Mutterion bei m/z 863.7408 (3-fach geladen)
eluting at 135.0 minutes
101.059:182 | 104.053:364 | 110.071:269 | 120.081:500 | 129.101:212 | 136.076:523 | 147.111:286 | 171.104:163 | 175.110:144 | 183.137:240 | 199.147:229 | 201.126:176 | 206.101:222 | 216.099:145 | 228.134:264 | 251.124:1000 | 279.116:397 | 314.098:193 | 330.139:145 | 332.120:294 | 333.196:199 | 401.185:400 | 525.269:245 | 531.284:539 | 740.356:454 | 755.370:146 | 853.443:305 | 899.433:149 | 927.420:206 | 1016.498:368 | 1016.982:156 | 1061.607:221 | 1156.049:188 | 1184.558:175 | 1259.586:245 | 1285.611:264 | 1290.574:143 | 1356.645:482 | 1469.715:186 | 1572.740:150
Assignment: MFMGDNAHLSIINEYLSQSYQK, probability 90%
Modified residues: none
Precursor mass error: -1.3 ppm
Bonds covered: 7 of 21
Source protein: IQ motif containing GTPase activating protein 3 (IQGAP1, A0A8V0WZC4)
Location: 1272-1293
Organism: Gallus gallus
Precursor neutral mass: 2588.201 Da
Fragment matches:
- 104.05: immonium M
- 110.07: immonium H
- 120.08: immonium F
- 129.10: y1-H2O
- 136.08: immonium Y
- 147.11: y1
- 216.10: int(SQ)
- 228.13: int(IN)
- 251.12: a2
- 279.12: b2
- 525.27: y4
- 740.36: y6
- 853.44: y7
- 1016.50: y8
- 1156.05: y20^2
- 1259.59: y10

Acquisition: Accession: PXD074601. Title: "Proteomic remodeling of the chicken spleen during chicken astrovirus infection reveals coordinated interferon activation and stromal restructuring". Species: Gallus gallus. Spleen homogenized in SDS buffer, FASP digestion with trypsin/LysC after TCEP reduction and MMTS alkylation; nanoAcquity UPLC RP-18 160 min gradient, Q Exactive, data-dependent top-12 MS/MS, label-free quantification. Sample conditions: strain: specific-pathogen-free White Leghorn; material: spleen; time: 4 days post-infection. Peptides were generated by digestion with trypsin. Note that the instrument was Q Exactive.